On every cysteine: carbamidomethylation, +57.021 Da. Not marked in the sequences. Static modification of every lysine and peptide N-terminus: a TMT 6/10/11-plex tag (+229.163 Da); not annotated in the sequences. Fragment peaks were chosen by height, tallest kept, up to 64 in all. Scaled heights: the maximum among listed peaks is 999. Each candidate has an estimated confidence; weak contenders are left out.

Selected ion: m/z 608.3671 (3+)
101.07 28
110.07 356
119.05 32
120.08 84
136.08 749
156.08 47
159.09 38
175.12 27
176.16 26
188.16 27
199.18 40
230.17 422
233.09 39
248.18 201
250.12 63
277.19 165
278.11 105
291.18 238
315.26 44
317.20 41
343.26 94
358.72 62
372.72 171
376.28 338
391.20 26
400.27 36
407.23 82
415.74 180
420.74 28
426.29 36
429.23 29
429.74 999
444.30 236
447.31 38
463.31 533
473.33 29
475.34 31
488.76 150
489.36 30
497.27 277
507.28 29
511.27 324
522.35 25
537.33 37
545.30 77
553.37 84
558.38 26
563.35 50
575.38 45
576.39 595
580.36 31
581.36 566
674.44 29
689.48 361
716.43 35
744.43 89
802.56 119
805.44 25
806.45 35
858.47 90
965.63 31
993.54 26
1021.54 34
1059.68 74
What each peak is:
b5++: 429.74
Imm-Y: 136.08
y3: 576.39
b3: 581.36
y2: 463.31
cleaved tag: 230.17
y4: 689.48
Imm-H: 110.07
y1: 376.28
b6++: 511.27
b3++: 291.18
b2: 444.30
b4++: 372.72
y5: 802.56
internal YN: 278.11
b1: 343.26
b5: 858.47
b4: 744.43
a3: 553.37
internal YN-CO: 250.12
b3-H2O: 563.35
a1: 315.26
b2-H2O: 426.29
a4: 716.43
b6: 1021.54
y6: 965.63
b5-H2O++: 420.74
a6: 993.54
internal NYL: 391.20
Possible peptides:
1. ITHYNYLILSK (confidence 0.99)
Mods: only the fixed ones
Molecular formula: C81[13C]8H141N17[15N]2O21
Precursor mass error: +2.0 ppm
Share of listed intensity explained: 76%
Cleavages seen: 10 of 10
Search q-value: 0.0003
Protein: Complement C5 (C5, P01031)
Species: Homo sapiens
Measured neutral mass: 1822.079 Da
Order not shown by the fragments: none

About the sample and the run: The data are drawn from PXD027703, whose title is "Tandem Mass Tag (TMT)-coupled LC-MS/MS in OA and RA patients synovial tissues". The sample derives from Homo sapiens. Proteins were proteolysed with trypsin. Instrument = Q Exactive; fragmentation = HCD.